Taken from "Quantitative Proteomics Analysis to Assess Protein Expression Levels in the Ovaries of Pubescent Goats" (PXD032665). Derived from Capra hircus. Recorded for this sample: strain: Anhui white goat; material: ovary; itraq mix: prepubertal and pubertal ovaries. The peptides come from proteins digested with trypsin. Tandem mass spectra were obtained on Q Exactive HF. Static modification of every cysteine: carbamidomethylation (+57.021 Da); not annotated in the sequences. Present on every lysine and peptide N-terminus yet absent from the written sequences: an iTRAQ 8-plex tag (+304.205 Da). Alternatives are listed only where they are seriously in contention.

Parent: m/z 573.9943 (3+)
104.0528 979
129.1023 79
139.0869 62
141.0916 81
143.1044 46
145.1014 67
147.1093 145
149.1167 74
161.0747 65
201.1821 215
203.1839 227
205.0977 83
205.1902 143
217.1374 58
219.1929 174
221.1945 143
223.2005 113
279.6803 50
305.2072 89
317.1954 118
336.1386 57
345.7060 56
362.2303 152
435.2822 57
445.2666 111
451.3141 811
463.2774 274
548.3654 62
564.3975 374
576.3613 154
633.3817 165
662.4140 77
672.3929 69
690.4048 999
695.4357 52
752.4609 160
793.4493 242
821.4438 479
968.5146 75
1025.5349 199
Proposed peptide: GTLGGMFGMLK (99%)
Monoisotopic mass: 1718.9673 Da
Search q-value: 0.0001
Precursor neutral mass: 1718.961 Da
Stretches of unproven order: none
Ion assignments:
104.0528 979 Imm-M
129.1023 79 ?
139.0869 62 ?
141.0916 81 ?
143.1044 46 ?
145.1014 67 ?
147.1093 145 ?
149.1167 74 ?
161.0747 65 ?
201.1821 215 ?
203.1839 227 ?
205.0977 83 ?
205.1902 143 ?
217.1374 58 ?
219.1929 174 ?
221.1945 143 ?
223.2005 113 ?
279.6803 50 ?
305.2072 89 ?
317.1954 118 ?
336.1386 57 ?
345.7060 56 ?
362.2303 152 b1
435.2822 57 a2
445.2666 111 b2-18
451.3141 811 y1
463.2774 274 b2
548.3654 62 a3
564.3975 374 y2
576.3613 154 b3
633.3817 165 b4
662.4140 77 ?
672.3929 69 b5-18
690.4048 999 b5
695.4357 52 y3
752.4609 160 y4
793.4493 242 a6
821.4438 479 b6
968.5146 75 b7
1025.5349 199 b8